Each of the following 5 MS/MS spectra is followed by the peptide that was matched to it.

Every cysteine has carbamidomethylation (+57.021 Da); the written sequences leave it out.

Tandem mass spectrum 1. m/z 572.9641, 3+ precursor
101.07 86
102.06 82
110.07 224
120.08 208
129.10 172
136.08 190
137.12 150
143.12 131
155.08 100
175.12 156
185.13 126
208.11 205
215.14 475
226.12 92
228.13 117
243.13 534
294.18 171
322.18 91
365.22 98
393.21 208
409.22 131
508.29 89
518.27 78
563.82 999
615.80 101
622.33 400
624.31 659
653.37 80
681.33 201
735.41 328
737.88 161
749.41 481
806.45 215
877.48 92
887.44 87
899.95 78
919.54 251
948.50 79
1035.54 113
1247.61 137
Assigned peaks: immonium Q 101.07; immonium E 102.06; immonium Y 136.08; y1 175.12; a2 215.14; int QP 226.12; int IN 228.13; b2 243.13; y8++ 518.27; y10-NH3++ 615.80; y10++ 624.31; y11++ 681.33; y12++ 737.88; y5 749.41; y7 948.50; y8 1035.54; y10 1247.61
Sequences that fit: {"IEINPDSAQPYKWR": "near certain"}

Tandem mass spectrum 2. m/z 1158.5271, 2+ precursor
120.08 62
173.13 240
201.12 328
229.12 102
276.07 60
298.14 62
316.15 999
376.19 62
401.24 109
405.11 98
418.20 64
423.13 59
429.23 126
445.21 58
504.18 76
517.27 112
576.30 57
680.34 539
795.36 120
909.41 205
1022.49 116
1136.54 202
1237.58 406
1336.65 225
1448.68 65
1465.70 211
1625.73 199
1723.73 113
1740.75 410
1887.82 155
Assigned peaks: immonium F 120.08; a2 173.13; b2 201.12; int LD 229.12; int N[+0.9840]C 276.07; b3-H2O 298.14; b3 316.15; int DLF 376.19; a4 401.24; int N[+0.9840]CE 405.11; int FN[+0.9840]C 423.13; b4 429.23; int N[+0.9840]CEV 504.18; y4 517.27; b5 576.30; y5 680.34; y6 795.36; y7 909.41; y8 1022.49; y9 1136.54; y10 1237.58; y11 1336.65; y12 1465.70; y13 1625.73; y14-NH3 1723.73; y14 1740.75; y15 1887.82
Sequences that fit: {"SLDLFN[+0.9840]CEVTNLNDYRENV": "near certain"}

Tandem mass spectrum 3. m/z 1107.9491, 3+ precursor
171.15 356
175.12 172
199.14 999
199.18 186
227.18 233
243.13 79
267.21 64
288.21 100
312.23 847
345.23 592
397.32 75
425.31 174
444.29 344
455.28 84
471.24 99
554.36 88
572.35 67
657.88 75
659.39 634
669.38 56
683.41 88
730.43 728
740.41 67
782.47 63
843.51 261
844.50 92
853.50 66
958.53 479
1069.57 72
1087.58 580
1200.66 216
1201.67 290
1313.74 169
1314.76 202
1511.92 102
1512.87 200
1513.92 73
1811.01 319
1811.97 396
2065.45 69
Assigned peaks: int VV-CO 171.15; y1 175.12; int VV 199.14; int LL-CO 199.18; int LL 227.18; int LE 243.13; y2 288.21; int VVL 312.23; y3 345.23; int VVLL 425.31; y4 444.29; int VLLE 455.28; int LLED 471.24; y5 572.35; y6 659.39; y7 730.43; y8 843.51; y9 958.53; y10-H2O 1069.57; y10 1087.58; y11 1200.66; y11 isotope 1201.67; y12 1313.74
Sequences that fit: {"[-17.0265]-QSFLTEFINYIKQSKVVLLEDLASQVGLR": "very likely"}

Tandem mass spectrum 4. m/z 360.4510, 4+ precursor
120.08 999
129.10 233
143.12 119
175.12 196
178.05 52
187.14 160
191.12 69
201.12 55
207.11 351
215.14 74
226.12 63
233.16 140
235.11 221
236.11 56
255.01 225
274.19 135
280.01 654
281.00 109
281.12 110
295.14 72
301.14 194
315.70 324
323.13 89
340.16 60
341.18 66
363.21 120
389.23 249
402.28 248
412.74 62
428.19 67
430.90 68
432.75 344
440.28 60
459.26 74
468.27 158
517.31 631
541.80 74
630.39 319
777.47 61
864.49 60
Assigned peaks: immonium F 120.08; y1 175.12; int SF-CO 207.11; int SF 235.11; y2 274.19; y5++ 315.70; b3-NH3 340.16; y6++ 389.23; y3 402.28; y7++ 432.75; y8-H2O++ 459.26; y8++ 468.27; y4 517.31; y9++ 541.80; y5 630.39; y6 777.47; y7 864.49
Sequences that fit: {"NNKFASFIDKVR": "near certain"}

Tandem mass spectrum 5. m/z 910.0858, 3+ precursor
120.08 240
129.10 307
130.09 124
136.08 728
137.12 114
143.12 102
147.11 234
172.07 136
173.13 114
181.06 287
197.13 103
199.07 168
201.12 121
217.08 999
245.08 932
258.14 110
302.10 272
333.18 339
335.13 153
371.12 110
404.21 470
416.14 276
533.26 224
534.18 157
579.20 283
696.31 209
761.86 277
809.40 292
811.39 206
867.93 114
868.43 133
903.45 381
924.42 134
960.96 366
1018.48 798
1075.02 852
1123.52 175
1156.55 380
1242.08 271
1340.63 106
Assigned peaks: y1-H2O 129.10; y1-NH3 130.09; immonium Y 136.08; y1 147.11; int GN 172.07; a2 217.08; b2 245.08; y2-H2O 258.14; b3 302.10; y3 333.18; int GNY 335.13; y4 404.21; b4 416.14; y5 533.26; b5 579.20; y6 696.31; y13++ 761.86; y7 809.40; y14++ 811.39; y15++ 867.93; y15++ isotope 868.43; y16++ 903.45; y8 924.42; y17++ 960.96; y18++ 1018.48; y19++ 1075.02; y10 1123.52; y20++ 1156.55; y22++ 1242.08
Sequences that fit: {"DEGNYLDDALVRQDAQDLYEAGEK at M+1": "very likely"}

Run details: The biological source of the sample is Homo sapiens. These are HCD spectra.